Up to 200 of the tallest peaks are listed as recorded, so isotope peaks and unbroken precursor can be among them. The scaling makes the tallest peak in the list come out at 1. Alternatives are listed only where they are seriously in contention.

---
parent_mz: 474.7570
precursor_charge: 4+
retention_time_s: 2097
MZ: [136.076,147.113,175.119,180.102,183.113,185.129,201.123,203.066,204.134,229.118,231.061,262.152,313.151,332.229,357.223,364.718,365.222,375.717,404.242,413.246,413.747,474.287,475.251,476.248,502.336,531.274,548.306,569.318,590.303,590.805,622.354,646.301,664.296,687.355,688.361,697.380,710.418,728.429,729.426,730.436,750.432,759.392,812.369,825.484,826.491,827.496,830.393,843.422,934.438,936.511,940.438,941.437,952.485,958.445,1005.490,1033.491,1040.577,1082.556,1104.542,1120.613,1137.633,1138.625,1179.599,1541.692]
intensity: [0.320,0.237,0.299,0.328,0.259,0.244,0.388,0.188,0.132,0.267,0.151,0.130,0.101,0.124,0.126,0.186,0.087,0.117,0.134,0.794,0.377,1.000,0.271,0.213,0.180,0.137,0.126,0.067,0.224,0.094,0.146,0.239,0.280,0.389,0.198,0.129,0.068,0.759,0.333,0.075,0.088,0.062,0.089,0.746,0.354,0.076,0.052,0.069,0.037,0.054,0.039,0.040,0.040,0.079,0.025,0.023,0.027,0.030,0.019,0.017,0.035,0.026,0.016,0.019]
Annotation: [(147.11, "y1 +K"), (204.13, "y2 +G"), (332.23, "y3 +K"), (502.34, "y5 +GL"), (728.43, "y7 +PE"), (364.72, "y7 2+"), (825.48, "y8 +P"), (413.25, "y8 2+"), (1040.58, "y10 +SQ"), (1137.63, "y11 +P"), (569.32, "y11 2+"), (229.12, "b2 +LD"), (646.30, "b6"), (759.39, "b7 +L"), (710.42, "y7-H2O"), (404.24, "y8-H2O 2+"), (936.51, "y9-NH3"), (1120.61, "y11-NH3"), (201.12, "a2"), (203.07, "int. DS"), (231.06, "int. DD"), (313.15, "int. PSQ"), (622.35, "int. PPEGLK"), (365.22, "y7 2+ isotope"), (413.75, "y8 2+ isotope"), (729.43, "y7 isotope"), (730.44, "y7 2nd isotope"), (826.49, "y8 isotope"), (827.50, "y8 2nd isotope")]
Ranked matches:
1. LDDSSKLPSQPPEGLKGK - very strong, 99%
Modified residues: none | Theoretical neutral mass: 1895.0000 Da | Mass error: -0.6 ppm | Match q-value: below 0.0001 | Measured neutral mass: 1894.999 Da | Residues whose order the peaks leave open: L1-D2, D3-K6, S9-Q10, P12-E13, G14-L15

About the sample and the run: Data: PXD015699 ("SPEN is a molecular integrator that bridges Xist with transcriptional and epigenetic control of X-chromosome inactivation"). Sampled organism(s): Mus musculus. Sample conditions: material: nuclear extract; extract: GFP-trap immunoprecipitate. The digesting enzyme was trypsin. The spectra come from Q Exactive HF-X, and fragmentation was by HCD.